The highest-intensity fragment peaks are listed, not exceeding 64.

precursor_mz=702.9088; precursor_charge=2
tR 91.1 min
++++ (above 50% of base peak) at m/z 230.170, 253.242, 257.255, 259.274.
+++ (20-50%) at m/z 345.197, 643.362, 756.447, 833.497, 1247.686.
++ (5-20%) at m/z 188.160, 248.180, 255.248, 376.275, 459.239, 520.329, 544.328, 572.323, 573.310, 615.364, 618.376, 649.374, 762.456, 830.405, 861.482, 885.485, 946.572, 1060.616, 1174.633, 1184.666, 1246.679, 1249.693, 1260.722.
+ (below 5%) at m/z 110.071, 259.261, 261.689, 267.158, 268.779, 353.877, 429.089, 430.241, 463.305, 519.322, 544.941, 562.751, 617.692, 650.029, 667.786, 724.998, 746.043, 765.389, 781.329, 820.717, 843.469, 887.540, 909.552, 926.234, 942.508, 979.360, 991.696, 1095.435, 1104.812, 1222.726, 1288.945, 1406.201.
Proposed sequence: [TMT6plex]-DNLAIEGSK[TMT6plex]
Est. probability: 99%
PTMs: a TMT 6/10/11-plex tag on the N-terminus and a TMT 6/10/11-plex tag on K9; Mass error: +0.3 ppm; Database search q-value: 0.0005; Source protein: Myeloid leukemia factor 1 (MGAL_10B001695, A0A8B6BGN5); Residues: 231-239; Protein's organism: Mytilus galloprovincialis; Order not shown by the fragments: none
Marked peaks:
230.170: whole tag
345.197: b1
376.275: y1
459.239: b2
463.305: y2
520.329: y3
544.328: a3
572.323: b3
615.364: a4
643.362: b4
649.374: y4
756.447: b5
762.456: y5
833.497: y6
885.485: b6
942.508: b7
946.572: y7
1060.616: y8

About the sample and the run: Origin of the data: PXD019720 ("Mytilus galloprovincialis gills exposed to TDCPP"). Source organism: Mytilus galloprovincialis. Sample details: run type: fraction series; material: gills; mixed conditions: control, solvent control (acetone) and TDCPP 10 µg/L at 7 and 28 days; extract: high pH reversed-phase peptide fraction; fraction: fraction 3. The protein sample was treated with trypsin for digestion. MS/MS acquired on LTQ Orbitrap Elite.